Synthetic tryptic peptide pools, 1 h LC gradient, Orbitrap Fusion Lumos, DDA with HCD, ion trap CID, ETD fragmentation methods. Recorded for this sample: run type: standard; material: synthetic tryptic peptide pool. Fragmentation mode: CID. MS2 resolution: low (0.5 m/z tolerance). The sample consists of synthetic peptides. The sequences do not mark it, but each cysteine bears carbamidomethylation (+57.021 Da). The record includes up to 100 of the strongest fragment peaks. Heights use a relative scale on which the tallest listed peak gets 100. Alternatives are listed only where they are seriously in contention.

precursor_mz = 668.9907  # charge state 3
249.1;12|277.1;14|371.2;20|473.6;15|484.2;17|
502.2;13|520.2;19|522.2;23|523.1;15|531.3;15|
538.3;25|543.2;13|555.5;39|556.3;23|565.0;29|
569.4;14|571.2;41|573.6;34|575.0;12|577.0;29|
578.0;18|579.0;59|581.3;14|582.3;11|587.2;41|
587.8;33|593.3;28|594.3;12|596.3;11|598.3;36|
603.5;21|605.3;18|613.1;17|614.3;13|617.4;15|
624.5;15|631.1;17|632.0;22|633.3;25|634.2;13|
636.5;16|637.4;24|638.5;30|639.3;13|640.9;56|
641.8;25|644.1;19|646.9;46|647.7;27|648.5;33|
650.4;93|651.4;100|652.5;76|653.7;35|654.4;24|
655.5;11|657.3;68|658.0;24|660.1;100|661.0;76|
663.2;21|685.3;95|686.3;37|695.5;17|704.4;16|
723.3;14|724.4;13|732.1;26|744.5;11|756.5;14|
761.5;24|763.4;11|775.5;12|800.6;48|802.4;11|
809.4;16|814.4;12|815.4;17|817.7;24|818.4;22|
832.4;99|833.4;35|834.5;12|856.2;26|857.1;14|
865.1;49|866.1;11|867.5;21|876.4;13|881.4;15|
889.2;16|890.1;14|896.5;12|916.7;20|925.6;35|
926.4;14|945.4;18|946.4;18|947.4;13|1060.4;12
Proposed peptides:
1. FEEHGKAFNLFSNITNH (almost certain)
Mods: none
Elemental formula: C91H129N25O27
Calculated mass: 2003.9490 Da
Precursor error: +0.6 ppm
Intensity explained: 25%
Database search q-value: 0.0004
Cleavage: one end was not made by the enzyme
Residues the ladder does not order: F1-E2, G5-N9, T15-N16
Identified fragments:
  249.1 a2
  277.1 b2
  371.2 y3
  473.6 y8++ or b8++
  484.2 y4
  543.2 b4
  587.2 b10++
  598.3 y5
  663.2 prec-H2O+++
  685.3 y6
  686.3 y6 isotope
  704.4 b12++
  732.1 y13++
  761.5 b13++
  800.6 y14++
  832.4 y7
  833.4 y7 isotope
  865.1 y15++
  925.6 b16++
  945.4 y8
  1060.4 b9